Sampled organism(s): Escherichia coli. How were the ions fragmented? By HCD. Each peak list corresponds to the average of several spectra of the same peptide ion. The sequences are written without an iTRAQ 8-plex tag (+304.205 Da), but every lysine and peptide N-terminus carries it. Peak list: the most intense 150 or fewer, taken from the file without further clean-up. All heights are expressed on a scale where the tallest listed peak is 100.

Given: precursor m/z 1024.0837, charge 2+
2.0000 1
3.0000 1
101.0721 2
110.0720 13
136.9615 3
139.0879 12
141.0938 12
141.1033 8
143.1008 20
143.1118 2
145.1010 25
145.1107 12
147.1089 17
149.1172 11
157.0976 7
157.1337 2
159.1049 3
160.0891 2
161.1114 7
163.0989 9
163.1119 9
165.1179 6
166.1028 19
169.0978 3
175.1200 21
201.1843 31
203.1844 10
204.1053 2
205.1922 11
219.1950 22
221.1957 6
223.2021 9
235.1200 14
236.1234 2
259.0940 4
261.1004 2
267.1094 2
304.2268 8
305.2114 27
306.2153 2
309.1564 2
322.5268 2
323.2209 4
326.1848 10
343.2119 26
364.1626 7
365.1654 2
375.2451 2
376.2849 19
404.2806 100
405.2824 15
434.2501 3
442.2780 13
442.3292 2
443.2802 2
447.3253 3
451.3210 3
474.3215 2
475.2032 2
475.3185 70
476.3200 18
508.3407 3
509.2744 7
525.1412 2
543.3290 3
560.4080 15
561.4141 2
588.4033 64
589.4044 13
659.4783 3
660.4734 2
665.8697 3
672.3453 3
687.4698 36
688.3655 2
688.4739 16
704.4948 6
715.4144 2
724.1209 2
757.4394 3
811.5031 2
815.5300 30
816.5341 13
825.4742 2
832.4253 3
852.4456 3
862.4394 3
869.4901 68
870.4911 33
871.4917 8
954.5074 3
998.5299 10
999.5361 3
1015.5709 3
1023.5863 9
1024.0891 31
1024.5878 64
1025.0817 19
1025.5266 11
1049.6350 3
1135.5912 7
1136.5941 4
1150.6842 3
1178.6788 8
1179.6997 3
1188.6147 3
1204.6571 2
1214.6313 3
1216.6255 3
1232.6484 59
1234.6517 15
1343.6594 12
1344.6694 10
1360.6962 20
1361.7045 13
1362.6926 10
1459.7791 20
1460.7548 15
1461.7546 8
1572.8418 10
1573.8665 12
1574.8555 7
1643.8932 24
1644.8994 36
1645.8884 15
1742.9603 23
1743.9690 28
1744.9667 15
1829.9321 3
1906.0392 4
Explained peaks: imm. Q at 101.0721 | imm. H at 110.0720 | internal PA-CO at 141.1033 | internal PA at 169.0978 | y1 at 175.1200 | internal PH at 235.1200 | internal PH M+1 at 236.1234 | internal HE at 267.1094 | tag ion at 305.2114 | tag ion M+1 at 306.2153 | y3-NH3 at 326.1848 | y3 at 343.2119 | internal PHE at 364.1626 | internal PHE M+1 at 365.1654 | a1 at 376.2849 | b1 at 404.2806 | b1 M+1 at 405.2824 | y4 at 442.2780 | y4 M+1 at 443.2802 | a2 at 447.3253 | b2 at 475.3185 | b2 M+1 at 476.3200 | y5 at 543.3290 | a3 at 560.4080 | a3 M+1 at 561.4141 | b3 at 588.4033 | b3 M+1 at 589.4044 | a4 at 659.4783 | a4 M+1 at 660.4734 | y13-NH3(2+) at 672.3453 | b4 at 687.4698 | b4 M+1 at 688.4739 | y7 at 715.4144 | b5 at 815.5300 | b5 M+1 at 816.5341 | y9-NH3 at 852.4456 | y9 at 869.4901 | y9 M+1 at 870.4911 | y9 M+2 at 871.4917 | y10 at 998.5299 | y10 M+1 at 999.5361 | precursor-NH3(2+) at 1015.5709 | precursor(2+) at 1024.0891 | precursor(2+) M+1 at 1024.5878 | precursor(2+) M+2 at 1025.0817 | b7 at 1049.6350 | y11 at 1135.5912 | y11 M+1 at 1136.5941 | a8 at 1150.6842 | b8 at 1178.6788 | b8 M+1 at 1179.6997 | y12-H2O at 1214.6313 | y12 at 1232.6484 | y13-NH3 at 1343.6594 | y13-NH3 M+1 at 1344.6694 | y13 at 1360.6962 | y13 M+1 at 1361.7045 | y13 M+2 at 1362.6926 | y14 at 1459.7791 | y15 at 1572.8418 | y15 M+1 at 1573.8665 | y15 M+2 at 1574.8555 | y16 at 1643.8932 | y16 M+1 at 1644.8994 | y16 M+2 at 1645.8884
Likeliest peptide: VALVQPHEPGATTVPAR
Certainty: near certain
Next best: none
Chemical formula: C84[13C]7H151N26[15N]O26
Calculated mass: 2046.1529 Da
Bond coverage: 13 of 16
Protein match: Beta sliding clamp (dnaN, P0A988)
Taxon: Escherichia coli
Order taken from the database: P9-G10, A11-T12, P15-A16